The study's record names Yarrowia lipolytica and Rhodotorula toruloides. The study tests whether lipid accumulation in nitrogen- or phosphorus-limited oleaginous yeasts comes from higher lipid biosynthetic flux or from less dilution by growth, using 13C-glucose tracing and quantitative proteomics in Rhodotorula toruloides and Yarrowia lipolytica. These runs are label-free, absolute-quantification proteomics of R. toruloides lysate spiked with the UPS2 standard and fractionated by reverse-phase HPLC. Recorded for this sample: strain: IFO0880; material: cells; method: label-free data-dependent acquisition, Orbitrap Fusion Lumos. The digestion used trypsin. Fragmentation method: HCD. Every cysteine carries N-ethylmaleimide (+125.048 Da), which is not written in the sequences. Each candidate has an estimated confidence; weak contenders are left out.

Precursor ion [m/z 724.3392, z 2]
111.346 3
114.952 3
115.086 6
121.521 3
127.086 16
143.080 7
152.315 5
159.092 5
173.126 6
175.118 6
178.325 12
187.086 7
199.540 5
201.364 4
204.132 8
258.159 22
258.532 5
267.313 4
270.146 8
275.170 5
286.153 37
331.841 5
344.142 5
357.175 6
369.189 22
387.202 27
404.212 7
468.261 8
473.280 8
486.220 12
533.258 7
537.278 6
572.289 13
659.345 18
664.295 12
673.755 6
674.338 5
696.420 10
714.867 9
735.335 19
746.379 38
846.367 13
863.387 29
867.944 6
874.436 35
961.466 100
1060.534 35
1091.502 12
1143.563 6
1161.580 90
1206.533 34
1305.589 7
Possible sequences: {"AAVDEVQAMEEAGK": "99%"}
Modifications: none | Chemical formula: C59H98N16O24S | Monoisotopic mass: 1446.6661 Da | Explained intensity: 24%
Fragment ions: 204.132 -> y2, 275.170 -> y3, 404.212 -> y4, 533.258 -> y5, 664.295 -> y6, 735.335 -> y7, 863.387 -> y8, 1091.502 -> y10, 1206.533 -> y11, 1305.589 -> y12, 143.080 -> b2, 357.175 -> b4, 486.220 -> b5, 846.367 -> y8-NH3, 115.086 -> a2, 344.142 -> internal-VDE